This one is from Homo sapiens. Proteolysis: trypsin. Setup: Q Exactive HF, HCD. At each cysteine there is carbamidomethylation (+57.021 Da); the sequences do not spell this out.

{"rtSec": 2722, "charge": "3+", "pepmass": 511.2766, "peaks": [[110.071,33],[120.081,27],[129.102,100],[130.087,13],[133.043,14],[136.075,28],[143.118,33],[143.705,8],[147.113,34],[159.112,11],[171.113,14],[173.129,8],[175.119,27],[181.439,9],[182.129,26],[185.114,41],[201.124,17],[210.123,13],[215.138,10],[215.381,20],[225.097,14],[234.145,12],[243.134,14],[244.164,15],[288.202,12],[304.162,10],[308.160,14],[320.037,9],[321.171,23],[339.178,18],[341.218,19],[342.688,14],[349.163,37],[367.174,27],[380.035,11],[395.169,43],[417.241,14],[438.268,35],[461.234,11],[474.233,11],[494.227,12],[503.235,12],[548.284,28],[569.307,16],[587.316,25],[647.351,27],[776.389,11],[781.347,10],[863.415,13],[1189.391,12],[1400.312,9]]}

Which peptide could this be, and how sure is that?
1. GLAKPTTSEVMLER (confidence 99%)

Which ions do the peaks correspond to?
{"143.118": "a2", "171.113": "b2", "175.119": "y1", "304.162": "y2", "417.241": "y3", "474.233": "y8-NH3++", "548.284": "y4", "647.351": "y5", "776.389": "y6", "863.415": "y7"}

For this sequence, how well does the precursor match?
Calculated m/z: 511.2765; error: +0.3 ppm.